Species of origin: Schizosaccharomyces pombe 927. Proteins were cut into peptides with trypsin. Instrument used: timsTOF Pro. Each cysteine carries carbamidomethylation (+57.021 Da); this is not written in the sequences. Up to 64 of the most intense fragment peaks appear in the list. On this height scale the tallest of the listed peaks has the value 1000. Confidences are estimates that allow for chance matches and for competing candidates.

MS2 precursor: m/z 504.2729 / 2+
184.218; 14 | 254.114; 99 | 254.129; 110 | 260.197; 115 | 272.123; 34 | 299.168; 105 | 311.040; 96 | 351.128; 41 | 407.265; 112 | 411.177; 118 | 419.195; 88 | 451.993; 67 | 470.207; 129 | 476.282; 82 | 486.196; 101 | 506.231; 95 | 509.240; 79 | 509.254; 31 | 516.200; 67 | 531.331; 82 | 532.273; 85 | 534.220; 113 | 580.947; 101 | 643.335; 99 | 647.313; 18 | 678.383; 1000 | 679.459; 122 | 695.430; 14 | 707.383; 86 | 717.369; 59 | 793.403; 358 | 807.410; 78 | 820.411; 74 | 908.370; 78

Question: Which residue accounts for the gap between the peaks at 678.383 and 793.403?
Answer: Subtraction gives 115.020, which matches the residue mass of aspartate (D) (115.027).

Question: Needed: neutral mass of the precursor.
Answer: It is 1006.531 Da, since (m/z − 1.00728) × 2 gives that value.

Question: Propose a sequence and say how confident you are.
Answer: TIDPSSFIK, 95%

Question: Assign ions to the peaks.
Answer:
| m/z | ion |
|---|---|
| 254.114 | internal PSS-H2O |
| 260.197 | y2 |
| 272.123 | internal PSS |
| 407.265 | y3 |
| 419.195 | internal PSSF |
| 476.282 | y4-H2O |
| 532.273 | internal PSSFI |
| 678.383 | y6 |
| 793.403 | y7 |

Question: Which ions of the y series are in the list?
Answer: y2, y3, y6 and y7.